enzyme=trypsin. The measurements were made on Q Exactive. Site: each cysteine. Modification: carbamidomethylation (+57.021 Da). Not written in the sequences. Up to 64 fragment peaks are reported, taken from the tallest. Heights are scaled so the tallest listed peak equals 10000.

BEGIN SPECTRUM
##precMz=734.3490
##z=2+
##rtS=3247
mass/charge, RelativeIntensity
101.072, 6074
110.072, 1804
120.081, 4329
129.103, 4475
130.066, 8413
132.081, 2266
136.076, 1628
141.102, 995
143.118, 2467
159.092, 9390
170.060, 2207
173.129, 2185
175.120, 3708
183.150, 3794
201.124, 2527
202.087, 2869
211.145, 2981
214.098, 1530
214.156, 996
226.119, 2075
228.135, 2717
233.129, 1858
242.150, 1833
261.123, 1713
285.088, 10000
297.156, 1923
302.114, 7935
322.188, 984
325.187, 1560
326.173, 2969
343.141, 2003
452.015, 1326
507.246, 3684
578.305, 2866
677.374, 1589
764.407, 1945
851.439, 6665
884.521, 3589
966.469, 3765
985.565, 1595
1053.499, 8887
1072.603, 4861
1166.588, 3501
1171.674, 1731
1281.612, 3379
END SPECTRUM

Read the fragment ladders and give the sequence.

Charge 2+ and m/z 734.3490 put the neutral mass of the precursor at 1466.683 Da.

The y series goes from the C-terminus, and its starting value is water plus a proton (19.018):
y1 175.120: +156.102 = R
y2 322.188: +147.068 = F
y4 578.305: +256.117 = perhaps Q + Q
y5 677.374: +99.069 = V
y6 764.407: +87.033 = S
y7 851.439: +87.032 = S
y8 966.469: +115.030 = D
y9 1053.499: +87.030 = S
y10 1166.588: +113.089 = L/I
y11 1281.612: +115.024 = D
Step from the last y ion to MH+: 186.08 = W

Sequence with mass gaps: WDLSDSSV[256.117 Da]FR. Leu and Ile weigh the same, so both are written L.

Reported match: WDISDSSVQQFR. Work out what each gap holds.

The gap of 256.117 is QQ, calculated 256.117.
Calculated mass 1466.679 Da; observed 1466.683 Da.

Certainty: confident
Fragment matches:
* 159.092 = Imm-W
* 1053.499 = y9
* 302.114 = b2
* 851.439 = y7
* 101.072 = Imm-Q
* 120.081 = Imm-F
* 966.469 = y8
* 175.120 = y1
* 1166.588 = y10
* 1281.612 = y11
* 578.305 = y4
* 764.407 = y6
* 677.374 = y5
* 322.188 = y2